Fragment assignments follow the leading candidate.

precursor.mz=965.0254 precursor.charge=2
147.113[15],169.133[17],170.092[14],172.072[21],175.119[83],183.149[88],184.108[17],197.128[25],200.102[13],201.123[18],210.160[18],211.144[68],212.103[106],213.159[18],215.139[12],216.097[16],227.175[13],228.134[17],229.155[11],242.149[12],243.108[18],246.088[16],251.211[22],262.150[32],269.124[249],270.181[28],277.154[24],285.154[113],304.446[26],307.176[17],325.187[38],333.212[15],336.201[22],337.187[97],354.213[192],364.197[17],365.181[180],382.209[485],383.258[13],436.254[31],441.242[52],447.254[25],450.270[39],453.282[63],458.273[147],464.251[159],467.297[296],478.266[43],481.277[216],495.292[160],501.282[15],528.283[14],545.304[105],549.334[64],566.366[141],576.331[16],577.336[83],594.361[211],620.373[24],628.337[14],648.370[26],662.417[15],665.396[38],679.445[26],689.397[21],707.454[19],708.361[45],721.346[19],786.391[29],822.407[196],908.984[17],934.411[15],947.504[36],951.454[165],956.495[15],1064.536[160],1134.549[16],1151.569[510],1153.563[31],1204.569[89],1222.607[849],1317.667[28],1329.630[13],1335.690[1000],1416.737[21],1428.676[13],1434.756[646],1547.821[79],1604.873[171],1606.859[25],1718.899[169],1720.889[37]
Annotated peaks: {"PV-CO internal": 169.133, "NG internal": 172.072, "y1": 175.119, "a2": 183.149, "PN-CO internal": 184.108, "PV internal": 197.128, "SL internal": 201.123, "b2": 211.144, "PN internal": 212.103, "LV internal": 213.159, "y2": 262.150, "PNG internal": 269.124, "GLV internal": 270.181, "NGL internal": 285.154, "b3-H2O": 307.176, "b3": 325.187, "a4": 354.213, "b4-H2O": 364.197, "b4-NH3": 365.181, "b4": 382.209, "y4-NH3": 441.242, "y4": 458.273, "a5": 467.297, "b5-NH3": 478.266, "PNGLV internal": 481.277, "b5": 495.292, "y5": 545.304, "a6": 566.366, "b6-NH3": 577.336, "b6": 594.361, "y6": 708.361, "y7": 822.407, "y8": 951.454, "y9": 1064.536, "y10-NH3": 1134.549, "y10": 1151.569, "y11": 1222.607, "y12-H2O": 1317.667, "y12": 1335.690, "y13-H2O": 1416.737, "y13": 1434.756, "y15": 1604.873, "y16": 1718.899}
Sequence: LPNGLVIASLENYSPVSR (confidence 0.99)
Chemical formula: C86H141N23O27; Calculated mass: 1928.0367 Da; Intensity explained: 84%; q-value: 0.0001; Source protein: Cytochrome b-c1 complex subunit 2, mitochondrial (UQCRC2, P22695); Residues: 43-60; Precursor neutral mass: 1928.036 Da

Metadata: Sampled organism(s): Homo sapiens. Recorded for this sample: material: cells; extract: streptavidin pull-down of biotinylated proteins. The proteins underwent trypsin digestion. MS used: Q Exactive HF. Multiply charged fragments may be listed at their singly charged m/z, since the data were charge-deconvoluted.